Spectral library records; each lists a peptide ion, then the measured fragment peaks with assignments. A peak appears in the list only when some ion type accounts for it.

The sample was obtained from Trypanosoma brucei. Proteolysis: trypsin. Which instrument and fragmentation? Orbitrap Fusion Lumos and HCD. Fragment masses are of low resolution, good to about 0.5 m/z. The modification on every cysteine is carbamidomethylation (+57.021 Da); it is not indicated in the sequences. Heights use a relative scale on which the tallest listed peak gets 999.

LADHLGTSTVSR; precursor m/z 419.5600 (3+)
    157.10,341 <y1-H2O or a2>
    175.13,691 <y1>
    185.14,176 <b2>
    244.18,131 <y2-H2O>
    245.17,365 <y2-NH3>
    262.13,565 <y2>
    272.17,120 <a3>
    304.19,97 <b6(2+)>
    361.26,587 <y3>
    362.22,157 <y3 iso1>
    437.24,306 <b4>
    438.25,100 <b4 iso1>
    462.30,386 <y4>
    463.29,114 <y4 iso1>
    479.34,192 <y9(2+)>
    549.32,384 <y5>
    650.38,154 <y6>
    707.43,999 <y7>
    820.52,499 <y8>
    821.50,242 <y8 iso1>
Est. probability: 99%

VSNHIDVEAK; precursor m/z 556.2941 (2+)
    110.13,416 <immonium H>
    129.11,836 <y1-H2O>
    147.13,672 <y1>
    187.13,185 <b2>
    200.13,194 <y2-H2O>
    218.19,999 <y2>
    347.22,129 <y3>
    406.40,518 <y7(2+)>
    410.24,438 <a4>
    420.25,93 <b4-H2O>
    428.25,117 <y4-H2O>
    438.26,344 <b4>
    439.26,97 <b4 iso1>
    446.35,510 <y4>
    447.44,124 <y4 iso1>
    463.27,318 <y8(2+)>
    506.92,809 <y9(2+)>
    547.16,302 <p-H2O(2+)>
    551.23,225 <b5>
    561.29,356 <y5>
    562.24,144 <y5 iso1>
    649.37,139 <b6-NH3>
    666.38,457 <b6>
    667.34,219 <b6 iso1>
    674.39,535 <y6>
    675.39,190 <y6 iso1>
    765.40,210 <b7>
    766.35,101 <b7 iso1>
    811.49,290 <y7>
    812.47,138 <y7 iso1>
    877.44,119 <b8-NH3>
    894.45,287 <b8>
    895.46,136 <b8 iso1>
    925.53,150 <y8>
    1012.61,165 <y9>
    1013.57,89 <y9 iso1>
Est. probability: 99%

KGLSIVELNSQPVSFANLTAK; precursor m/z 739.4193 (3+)
    169.19,579 <b2-NH3>
    186.16,151 <b2>
    299.29,313 <b3>
    319.27,176 <y3>
    414.32,193 <y4-H2O>
    432.41,167 <y4>
    471.34,188 <a5>
    481.37,220 <b5-H2O>
    499.35,350 <b5>
    500.27,155 <b5 iso1>
    521.39,202 <b10(2+)>
    524.30,249 <y10(2+)>
    546.37,250 <y5>
    570.41,154 <a6>
    598.44,576 <b6>
    617.43,350 <y6>
    618.42,175 <y6 iso1>
    727.53,677 <b7>
    728.50,330 <b7 iso1>
    764.50,217 <y7>
    840.59,436 <b8>
    841.57,268 <b8 iso1>
    851.52,906 <y8>
    852.54,412 <y8 iso1>
    950.60,238 <y9>
    954.71,222 <b9>
    1047.67,999 <y10>
    1048.64,612 <y10 iso1>
    1169.69,189 <b11>
Est. probability: 99%

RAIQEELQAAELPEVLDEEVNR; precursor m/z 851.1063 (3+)
    175.09,87 <y1>
    200.14,97 <a2>
    272.16,86 <y2-NH3>
    289.13,75 <y2>
    341.21,67 <b3>
    364.24,67 <b6(2+)>
    381.22,78 <y6(2+)>
    388.19,68 <y3>
    420.89,158 <b7(2+)>
    469.29,62 <b4>
    484.85,208 <b8(2+)>
    500.28,59 <y4-NH3>
    517.37,80 <y4>
    520.46,510 <b9(2+)>
    598.39,69 <b5>
    600.36,177 <y10(2+)>
    620.47,75 <b11(2+)>
    646.32,160 <y5>
    647.33,56 <y5 iso1>
    727.43,219 <b6>
    728.43,89 <b6 iso1>
    761.38,199 <y6>
    762.43,105 <y6 iso1>
    840.56,140 <b7>
    874.51,197 <y7>
    875.43,113 <y7 iso1>
    968.58,171 <b8>
    969.59,95 <b8 iso1>
    973.56,162 <y8>
    974.55,86 <y8 iso1>
    1039.70,138 <b9>
    1040.65,65 <b9 iso1>
    1102.61,98 <y9>
    1110.65,93 <b10>
    1182.60,60 <y10-NH3>
    1199.66,999 <y10>
    1200.65,601 <y10 iso1>
    1239.66,467 <b11>
    1240.68,258 <b11 iso1>
    1312.79,79 <y11>
    1313.70,61 <y11 iso1>
    1352.81,275 <b12>
    1353.80,196 <b12 iso1>
Est. probability: 99%

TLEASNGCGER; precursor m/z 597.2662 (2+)
    175.15,116 <y1>
    187.16,999 <a2>
    215.14,376 <b2>
    344.16,99 <b3>
    361.16,79 <y3>
    578.32,160 <y5>
    588.25,86 <p-H2O(2+)>
    692.35,129 <y6>
    693.28,36 <y6 iso1>
    779.37,303 <y7>
    780.36,99 <y7 iso1>
    850.38,410 <y8>
    851.46,161 <y8 iso1>
    979.44,701 <y9>
    980.46,345 <y9 iso1>
Est. probability: 99%